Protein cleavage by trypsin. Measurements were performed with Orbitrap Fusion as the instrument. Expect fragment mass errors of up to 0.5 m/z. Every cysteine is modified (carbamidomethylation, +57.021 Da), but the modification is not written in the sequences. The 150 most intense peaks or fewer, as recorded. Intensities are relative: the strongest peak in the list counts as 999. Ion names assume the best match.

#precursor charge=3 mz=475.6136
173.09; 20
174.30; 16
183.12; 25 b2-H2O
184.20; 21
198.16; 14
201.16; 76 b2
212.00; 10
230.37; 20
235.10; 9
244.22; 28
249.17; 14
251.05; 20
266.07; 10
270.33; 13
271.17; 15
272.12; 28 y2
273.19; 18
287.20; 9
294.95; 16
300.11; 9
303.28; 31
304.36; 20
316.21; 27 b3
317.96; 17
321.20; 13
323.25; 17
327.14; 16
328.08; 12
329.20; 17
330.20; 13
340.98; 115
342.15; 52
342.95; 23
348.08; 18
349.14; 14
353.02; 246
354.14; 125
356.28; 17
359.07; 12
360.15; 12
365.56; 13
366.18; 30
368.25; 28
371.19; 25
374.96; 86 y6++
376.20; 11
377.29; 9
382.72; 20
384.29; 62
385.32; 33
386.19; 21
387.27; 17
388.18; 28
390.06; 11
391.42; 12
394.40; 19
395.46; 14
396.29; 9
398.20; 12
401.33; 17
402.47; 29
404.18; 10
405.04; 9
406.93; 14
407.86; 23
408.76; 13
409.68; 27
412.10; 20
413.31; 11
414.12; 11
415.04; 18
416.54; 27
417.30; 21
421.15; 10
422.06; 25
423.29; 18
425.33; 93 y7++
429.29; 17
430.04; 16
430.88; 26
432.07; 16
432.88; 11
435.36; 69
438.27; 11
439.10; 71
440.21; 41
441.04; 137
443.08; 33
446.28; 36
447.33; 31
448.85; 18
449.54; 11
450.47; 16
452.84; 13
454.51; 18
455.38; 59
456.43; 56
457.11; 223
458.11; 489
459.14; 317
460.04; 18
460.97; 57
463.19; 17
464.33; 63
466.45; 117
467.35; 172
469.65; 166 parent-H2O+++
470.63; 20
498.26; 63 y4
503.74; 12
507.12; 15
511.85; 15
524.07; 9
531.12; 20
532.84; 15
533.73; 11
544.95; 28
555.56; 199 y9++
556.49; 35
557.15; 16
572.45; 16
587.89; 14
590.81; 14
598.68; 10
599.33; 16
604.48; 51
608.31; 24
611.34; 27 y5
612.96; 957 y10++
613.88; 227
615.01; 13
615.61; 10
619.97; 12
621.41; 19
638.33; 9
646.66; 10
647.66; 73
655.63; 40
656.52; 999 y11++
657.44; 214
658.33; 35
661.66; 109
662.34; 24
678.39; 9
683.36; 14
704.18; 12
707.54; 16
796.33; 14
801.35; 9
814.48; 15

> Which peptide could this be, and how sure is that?
1) ISDFITHILLPR, 0.99